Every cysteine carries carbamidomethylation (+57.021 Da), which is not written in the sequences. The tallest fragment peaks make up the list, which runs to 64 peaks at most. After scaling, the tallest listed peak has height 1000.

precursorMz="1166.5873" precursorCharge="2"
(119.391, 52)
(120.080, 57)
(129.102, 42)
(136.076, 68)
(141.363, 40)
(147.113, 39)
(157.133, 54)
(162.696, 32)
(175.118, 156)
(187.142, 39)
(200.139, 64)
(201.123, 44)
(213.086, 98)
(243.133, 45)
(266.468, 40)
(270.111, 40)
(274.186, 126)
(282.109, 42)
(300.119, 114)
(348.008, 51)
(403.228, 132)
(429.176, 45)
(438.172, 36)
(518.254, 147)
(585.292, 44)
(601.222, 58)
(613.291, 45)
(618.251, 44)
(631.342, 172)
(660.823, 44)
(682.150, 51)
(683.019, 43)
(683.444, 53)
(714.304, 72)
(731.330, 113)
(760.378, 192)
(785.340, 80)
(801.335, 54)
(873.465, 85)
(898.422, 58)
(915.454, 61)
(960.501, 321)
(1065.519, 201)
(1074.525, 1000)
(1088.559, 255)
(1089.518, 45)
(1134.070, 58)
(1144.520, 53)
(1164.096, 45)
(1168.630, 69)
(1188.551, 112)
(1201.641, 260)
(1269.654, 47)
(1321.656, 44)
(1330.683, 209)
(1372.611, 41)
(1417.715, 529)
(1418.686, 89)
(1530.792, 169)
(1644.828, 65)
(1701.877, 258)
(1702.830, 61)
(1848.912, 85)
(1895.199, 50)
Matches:
1. ALPDSFGNLSELQSLEIDEVR (prob. 0.99)
Error: +0.3 ppm
Protein match: Disease resistance R13L4/SHOC-2-like LRR domain-containing protein (MARPO_0107s0022, A0A2R6WD38)
Organism: Marchantia polymorpha
Measured neutral mass: 2331.160 Da
Marked peaks:
(119.391, 52) [none]
(120.080, 57) [imm. F]
(129.102, 42) [none]
(136.076, 68) [none]
(141.363, 40) [none]
(147.113, 39) [none]
(157.133, 54) [a2]
(162.696, 32) [none]
(175.118, 156) [y1]
(187.142, 39) [none]
(200.139, 64) [none]
(201.123, 44) [LS internal]
(213.086, 98) [PD internal]
(243.133, 45) [EL internal]
(266.468, 40) [none]
(270.111, 40) [none]
(274.186, 126) [y2]
(282.109, 42) [PDS-H2O internal]
(300.119, 114) [PDS internal]
(348.008, 51) [none]
(403.228, 132) [y3]
(429.176, 45) [none]
(438.172, 36) [none]
(518.254, 147) [y4]
(585.292, 44) [none]
(601.222, 58) [none]
(613.291, 45) [b6-H2O]
(618.251, 44) [PDSFGN internal]
(631.342, 172) [y5]
(660.823, 44) [none]
(682.150, 51) [none]
(683.019, 43) [none]
(683.444, 53) [none]
(714.304, 72) [none]
(731.330, 113) [none]
(760.378, 192) [y6]
(785.340, 80) [b8-NH3]
(801.335, 54) [none]
(873.465, 85) [y7]
(898.422, 58) [b9-NH3]
(915.454, 61) [b9]
(960.501, 321) [y8]
(1065.519, 201) [y19-H2O(2+)]
(1074.525, 1000) [y19(2+)]
(1088.559, 255) [y9]
(1089.518, 45) [none]
(1134.070, 58) [none]
(1144.520, 53) [none]
(1164.096, 45) [none]
(1168.630, 69) [none]
(1188.551, 112) [none]
(1201.641, 260) [y10]
(1269.654, 47) [none]
(1321.656, 44) [none]
(1330.683, 209) [y11]
(1372.611, 41) [none]
(1417.715, 529) [y12]
(1418.686, 89) [none]
(1530.792, 169) [y13]
(1644.828, 65) [y14]
(1701.877, 258) [y15]
(1702.830, 61) [none]
(1848.912, 85) [y16]
(1895.199, 50) [none]

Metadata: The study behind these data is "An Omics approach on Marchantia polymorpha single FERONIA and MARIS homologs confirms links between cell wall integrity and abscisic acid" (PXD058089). Sampled organism(s): Marchantia polymorpha. Sample details: run type: fraction series; material: thallus with rhizoids; pooled conditions: Tak-1, Tak-2, Mpfer-1, Mpmri-1; extract: strong cation exchange fractionation; fraction: SCX fraction 7. The enzyme used for digestion was trypsin. Which instrument and fragmentation? Q Exactive Plus and HCD.